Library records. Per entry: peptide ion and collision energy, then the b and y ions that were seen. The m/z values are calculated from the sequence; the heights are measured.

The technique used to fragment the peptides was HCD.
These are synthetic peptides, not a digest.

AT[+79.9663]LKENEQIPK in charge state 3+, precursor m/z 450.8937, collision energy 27
147.113 13 y1+
244.166 100 y2+
253.058 4 b2+
357.250 15 y3+
485.308 12 y4+
493.269 36 y8++
549.811 38 y9++
640.318 4 y10++
728.394 9 y6+
857.436 32 y7+
985.531 6 y8+
994.424 2 b8+

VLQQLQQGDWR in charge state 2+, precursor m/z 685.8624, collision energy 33
175.119 11 y1+
213.160 23 b2+
341.218 21 b3+
361.198 100 y2+
395.186 2 y6++
451.728 1 y7++
469.277 12 b4+
476.225 5 y3+
533.247 30 y4+
579.786 4 y9++
582.361 7 b5+
636.328 1 y10++
661.305 38 y5+
710.420 2 b6+
789.364 55 y6+
902.448 53 y7+
1030.506 48 y8+
1158.565 26 y9+
1271.649 2 y10+

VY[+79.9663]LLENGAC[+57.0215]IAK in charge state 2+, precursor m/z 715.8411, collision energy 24
147.113 15 y1+
218.150 20 y2+
331.234 8 y3+
343.105 100 b2+
456.189 92 b3+
491.265 16 y4+
544.792 2 y10++
562.302 7 y5+
569.273 51 b4+
619.323 29 y6+
666.307 5 y11++
698.316 28 b5+
733.366 62 y7+
812.359 10 b6+
862.409 86 y8+
869.380 2 b7+
940.418 6 b8+
975.493 75 y9+
1088.577 64 y10+
1100.448 5 b9+
1213.532 6 b10+
1284.569 5 b11+
1331.607 8 y11+

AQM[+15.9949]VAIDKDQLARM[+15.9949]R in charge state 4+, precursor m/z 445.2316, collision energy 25
200.103 27 b2+
345.191 4 y8+++
347.138 4 b3+
383.533 4 y9+++
395.721 8 y6++
421.228 10 y10+++
437.229 17 b8++
444.907 21 y11+++
453.235 6 y7++
477.929 19 y12+++
478.255 15 y3+
517.282 6 y8++
526.941 100 y13+++
569.627 10 y14+++
574.796 15 y9++
631.338 8 y10++
666.856 15 y11++
716.390 2 y12++

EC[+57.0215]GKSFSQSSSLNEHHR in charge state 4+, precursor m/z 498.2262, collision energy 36
175.119 70 y1+
225.122 10 y3++
289.643 2 y4++
290.081 6 b2+
312.178 80 y2+
346.665 23 y5++
403.207 24 y6++
446.723 43 y7++
449.237 69 y3+
490.239 39 y8++
533.755 50 y9++
548.601 1 y14+++
578.279 44 y4+
597.784 6 y10++
641.300 12 y11++
692.322 100 y5+
709.297 2 b6+
714.834 4 y12++
758.350 8 y13++
796.329 4 b7+
805.406 26 y6+
822.398 2 y14++
892.438 34 y7+
979.470 18 y8+
1066.502 16 y9+

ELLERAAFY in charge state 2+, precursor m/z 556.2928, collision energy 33
182.081 100 y1+
243.134 23 b2+
329.150 33 y2+
356.218 2 b3+
627.325 18 y5+
641.362 6 b5+
712.399 7 b6+
756.367 46 y6+
783.436 41 b7+
869.452 97 y7+
930.504 28 b8+
982.536 6 y8+

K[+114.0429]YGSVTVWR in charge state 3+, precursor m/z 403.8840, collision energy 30
136.074 14 immonium Y
175.119 34 y1+
230.637 4 y3++
281.161 3 y4++
361.198 91 y2+
374.211 2 y6++
375.693 1 b6++
406.208 9 b2+
425.227 1 b7++
460.267 70 y3+
463.230 11 b3+
550.262 30 b4+
561.314 100 y4+
649.330 16 b5+
660.383 8 y5+
747.415 3 y6+
750.378 5 b6+
804.436 5 y7+

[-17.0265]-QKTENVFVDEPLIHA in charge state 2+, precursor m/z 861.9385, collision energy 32
227.114 100 y2+
240.134 15 b2+
340.198 19 y3+
341.182 13 b3+
470.225 19 b4+
550.335 35 y5+
584.267 14 b5+
679.377 9 y6+
683.336 21 b6+
794.404 19 y7+
817.415 3 b14++
830.404 8 b7+
893.473 18 y8+
929.473 9 b8+
1040.541 45 y9+
1044.500 7 b9+
1139.609 8 y10+
1173.542 9 b10+
1253.652 9 y11+
1382.695 4 y12+
1383.679 7 b12+
1483.743 3 y13+
1496.763 4 b13+

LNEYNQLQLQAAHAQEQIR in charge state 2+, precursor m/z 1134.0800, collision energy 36
175.119 45 y1+
228.134 71 b2+
288.203 14 y2+
357.177 63 b3+
416.262 30 y3+
520.240 16 b4+
545.304 25 y4+
634.283 11 b5+
673.363 32 y5+
744.400 61 y6+
762.342 20 b6+
875.426 10 b7+
881.459 90 y7+
952.496 69 y8+
1023.533 83 y9+
1151.592 92 y10+
1264.676 100 y11+
1392.734 87 y12+
1505.818 36 y13+
1633.877 9 y14+
1747.920 10 y15+

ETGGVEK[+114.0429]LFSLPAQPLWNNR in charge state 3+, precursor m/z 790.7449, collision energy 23
231.098 4 b2+
289.162 2 y2+
345.140 1 b4+
400.214 24 y6++
403.205 7 y3+
444.209 6 b5+
464.243 5 y7++
464.740 3 b8++
538.275 2 b9++
548.288 100 y9++
581.791 5 b10++
589.284 9 y4+
604.830 9 y10++
638.333 9 b11++
648.346 3 y11++
686.859 3 b12++
702.368 4 y5+
721.881 5 y12++
722.378 7 b13++
778.423 4 y13++
786.407 12 b14++
799.421 92 y6+
815.389 3 b7+
891.475 1 b16++
899.492 3 y14++
927.480 14 y7+
928.473 11 b8+
964.013 7 y15++
984.515 1 b17++
998.517 9 y8+
1013.547 2 y16++
1042.058 2 y17++
1070.568 8 y18++
1075.542 6 b9+
1095.569 63 y9+
1162.574 6 b10+
1208.653 1 y10+
1275.658 27 b11+
1295.686 2 y11+
1443.748 2 b13+
1571.806 2 b14+

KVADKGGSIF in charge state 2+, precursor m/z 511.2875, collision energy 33
166.086 59 y1+
228.171 15 b2+
279.170 11 y2+
299.208 7 b3+
414.235 20 b4+
428.748 11 b9++
542.330 11 b5+
599.351 4 b6+
608.340 20 y6+
656.373 7 b7+
723.367 17 y7+
743.405 33 b8+
794.404 100 y8+
856.489 20 b9+
893.473 50 y9+

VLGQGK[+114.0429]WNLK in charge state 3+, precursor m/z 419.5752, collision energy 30
147.113 42 y1+
213.160 31 b2+
260.197 28 y2+
374.240 31 y3+
401.732 8 y5++
430.243 11 y6++
494.272 27 y7++
522.783 28 y8++
560.319 71 y4+
579.325 15 y9++
802.457 38 y5+
859.478 100 y6+
987.537 7 y7+
1044.558 13 y8+

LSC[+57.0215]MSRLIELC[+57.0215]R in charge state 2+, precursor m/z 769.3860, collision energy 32
175.119 100 y1+
201.123 12 b2+
335.150 11 y2+
361.154 19 b3+
448.234 69 y3+
577.276 43 y4+
589.313 13 y9++
669.328 14 y10++
690.360 26 y5+
712.844 33 y11++
803.444 33 y6+
961.496 26 b8+
1090.538 88 b9+
1203.622 26 b10+
1363.653 23 b11+

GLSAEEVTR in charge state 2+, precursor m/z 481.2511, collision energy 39
171.113 34 b2+
175.119 29 y1+
258.145 9 b3+
276.167 16 y2+
375.235 25 y3+
504.278 44 y4+
633.320 59 y5+
704.357 38 y6+
791.389 100 y7+